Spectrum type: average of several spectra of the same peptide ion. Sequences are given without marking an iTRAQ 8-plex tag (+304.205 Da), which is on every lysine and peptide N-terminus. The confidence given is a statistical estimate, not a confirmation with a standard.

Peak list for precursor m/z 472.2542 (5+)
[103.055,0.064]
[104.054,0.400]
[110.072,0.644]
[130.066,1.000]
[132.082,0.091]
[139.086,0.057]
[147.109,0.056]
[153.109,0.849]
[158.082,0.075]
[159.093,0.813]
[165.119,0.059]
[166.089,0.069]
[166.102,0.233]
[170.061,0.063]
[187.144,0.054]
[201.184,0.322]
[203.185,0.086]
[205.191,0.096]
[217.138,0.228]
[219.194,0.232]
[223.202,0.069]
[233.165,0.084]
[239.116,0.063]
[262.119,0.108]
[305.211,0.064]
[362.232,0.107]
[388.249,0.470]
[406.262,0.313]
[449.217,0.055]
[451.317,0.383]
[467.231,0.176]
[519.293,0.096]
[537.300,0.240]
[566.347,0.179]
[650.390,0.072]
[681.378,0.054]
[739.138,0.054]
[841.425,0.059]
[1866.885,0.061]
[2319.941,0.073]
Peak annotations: 159.093 is W immonium, 110.072 is H immonium, 104.054 is M immonium, 451.317 is y1, 406.262 is b1, 537.300 is b2, 566.347 is y2, 467.231 is internal-HTLD, 519.293 is b2-18, 650.390 is b3, 305.211 is whole tag, 681.378 is y3
Possible sequences:
  TMLFNIHTLDWDDK [high]
PTMs: only the fixed ones | Intensity explained: 42% | Bond coverage: 6 of 13

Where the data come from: The analysed material came from Escherichia coli. The fragments were produced by HCD.